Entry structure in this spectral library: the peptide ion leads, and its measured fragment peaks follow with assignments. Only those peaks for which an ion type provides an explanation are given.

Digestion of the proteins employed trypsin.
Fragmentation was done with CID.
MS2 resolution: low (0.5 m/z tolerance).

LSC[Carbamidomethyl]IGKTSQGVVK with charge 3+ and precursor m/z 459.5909
173.04 36 a2 or y3²⁺
201.07 100 b2
300.04 27 y6-H2O²⁺
372.09 35 b7-NH3²⁺ or b7-H2O²⁺
402.26 15 y4
530.22 35 y5
659.29 13 b6
Confidence in the match: 85%

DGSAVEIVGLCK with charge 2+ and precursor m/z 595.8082
420.12 24 y4
430.09 27 b5
519.15 15 y5
559.10 20 b6
586.90 100 precursor-H2O²⁺
672.24 13 b7
761.30 77 y7
762.43 30 y7 isotope
771.28 21 b8
860.42 48 y8
931.43 16 y9
941.34 16 b10
Confidence in the match: 99%